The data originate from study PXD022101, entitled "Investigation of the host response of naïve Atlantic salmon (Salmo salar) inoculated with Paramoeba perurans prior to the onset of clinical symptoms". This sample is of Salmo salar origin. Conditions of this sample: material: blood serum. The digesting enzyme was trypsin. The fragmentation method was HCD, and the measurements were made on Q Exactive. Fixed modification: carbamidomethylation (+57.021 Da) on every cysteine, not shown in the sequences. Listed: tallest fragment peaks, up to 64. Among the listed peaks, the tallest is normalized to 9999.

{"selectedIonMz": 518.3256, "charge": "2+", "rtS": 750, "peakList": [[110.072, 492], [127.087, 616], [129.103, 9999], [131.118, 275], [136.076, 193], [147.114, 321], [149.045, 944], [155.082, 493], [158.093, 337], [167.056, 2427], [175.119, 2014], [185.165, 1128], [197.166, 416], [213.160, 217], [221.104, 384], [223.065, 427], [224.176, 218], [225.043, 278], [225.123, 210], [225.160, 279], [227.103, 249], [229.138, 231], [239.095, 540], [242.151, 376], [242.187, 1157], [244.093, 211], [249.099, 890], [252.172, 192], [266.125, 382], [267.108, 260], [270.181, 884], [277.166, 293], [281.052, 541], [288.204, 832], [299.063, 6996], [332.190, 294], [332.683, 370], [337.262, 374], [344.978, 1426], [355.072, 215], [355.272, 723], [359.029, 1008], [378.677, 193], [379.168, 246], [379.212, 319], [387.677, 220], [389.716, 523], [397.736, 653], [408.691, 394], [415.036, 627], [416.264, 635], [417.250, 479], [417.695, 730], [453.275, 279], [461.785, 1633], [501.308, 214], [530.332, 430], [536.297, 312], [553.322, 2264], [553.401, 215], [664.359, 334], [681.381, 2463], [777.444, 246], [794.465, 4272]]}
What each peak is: y1 = 175.119 | y2 = 288.204 | y3 = 416.264 | y4 = 553.322 | y4²⁺ = 277.166 | y5 = 681.381 | y6 = 794.465 | y6²⁺ = 397.736 | y7²⁺ = 461.785 | b2 = 242.187 | b3 = 355.272 | y1-NH3 = 158.093 | y4-NH3 = 536.297 | y5-NH3 = 664.359 | y5-NH3²⁺ = 332.683 | y6-NH3 = 777.444 | y7-NH3²⁺ = 453.275 | b2-H2O = 224.176 | b2-NH3 = 225.160 | b3-H2O = 337.262 | int. LQH = 379.212 | imm(H) = 110.072
Proposed peptide: LKLQHQLR (confidence 0.99)
Modifications: none | Chemical formula: C46H82N16O11 | Theoretical neutral mass: 1034.6349 Da | Bonds covered: 7 of 7 | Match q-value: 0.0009 | From protein: C3/C5 convertase (LOC106563698, A0A1S3L2E5) | Protein positions: 645-652